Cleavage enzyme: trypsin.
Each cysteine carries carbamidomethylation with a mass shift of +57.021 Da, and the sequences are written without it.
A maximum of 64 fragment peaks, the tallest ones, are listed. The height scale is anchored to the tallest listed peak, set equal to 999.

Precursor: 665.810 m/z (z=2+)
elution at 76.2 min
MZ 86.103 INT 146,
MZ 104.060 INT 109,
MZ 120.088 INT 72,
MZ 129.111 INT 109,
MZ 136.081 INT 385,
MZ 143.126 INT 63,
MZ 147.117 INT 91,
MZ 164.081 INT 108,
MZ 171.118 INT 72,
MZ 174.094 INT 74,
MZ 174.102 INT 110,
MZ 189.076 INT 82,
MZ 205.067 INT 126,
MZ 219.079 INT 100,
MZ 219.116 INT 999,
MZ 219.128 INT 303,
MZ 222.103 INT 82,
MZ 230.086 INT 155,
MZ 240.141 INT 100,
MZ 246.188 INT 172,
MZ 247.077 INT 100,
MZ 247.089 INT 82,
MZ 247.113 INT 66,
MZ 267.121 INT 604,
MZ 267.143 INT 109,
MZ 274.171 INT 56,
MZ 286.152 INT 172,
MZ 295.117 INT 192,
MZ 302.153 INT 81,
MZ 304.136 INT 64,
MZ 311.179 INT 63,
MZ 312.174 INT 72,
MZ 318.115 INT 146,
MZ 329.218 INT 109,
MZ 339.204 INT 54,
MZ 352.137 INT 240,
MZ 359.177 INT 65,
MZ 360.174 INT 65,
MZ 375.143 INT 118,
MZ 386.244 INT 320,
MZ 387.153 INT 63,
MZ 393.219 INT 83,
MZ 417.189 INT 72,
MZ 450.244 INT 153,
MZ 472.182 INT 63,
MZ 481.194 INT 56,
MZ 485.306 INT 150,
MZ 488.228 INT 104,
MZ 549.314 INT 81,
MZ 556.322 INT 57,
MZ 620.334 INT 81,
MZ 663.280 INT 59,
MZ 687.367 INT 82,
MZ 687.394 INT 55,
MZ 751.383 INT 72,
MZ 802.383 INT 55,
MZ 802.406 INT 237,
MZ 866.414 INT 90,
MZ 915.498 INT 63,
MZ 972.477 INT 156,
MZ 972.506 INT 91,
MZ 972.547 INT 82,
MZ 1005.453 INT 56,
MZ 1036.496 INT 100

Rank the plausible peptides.
* YMGIDMAVGM[Oxidation]VK - confident, 99%

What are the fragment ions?
136.081 -> a1 | 147.117 -> y1 | 246.188 -> y2 | 267.121 -> a2 | 295.117 -> b2 | 302.153 -> y6-NH3++ | 304.136 -> internal VGM[Oxidation] | 318.115 -> internal DMA | 329.218 -> y3-CH4SO | 352.137 -> b3 | 359.177 -> internal MAVG | 386.244 -> y4-CH4SO | 393.219 -> y3 | 417.189 -> internal MGID | 450.244 -> y4 | 549.314 -> y5 | 620.334 -> y6 | 687.394 -> y7-CH4SO | 751.383 -> y7 | 866.414 -> y8 | 915.498 -> y9-CH4SO | 1036.496 -> y10

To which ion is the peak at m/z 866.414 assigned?
The peak at m/z 866.414 is assigned to y8, which represents the last 8 residues (DMAVGMVK), charge 1+.

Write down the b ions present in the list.
b2 and b3.

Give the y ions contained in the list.
y1, y2, y3, y4, y5, y6, y7, y8 and y10.

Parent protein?
Fructose-bisphosphate aldolase (fba, P56109, Helicobacter pylori), residues 55 to 66.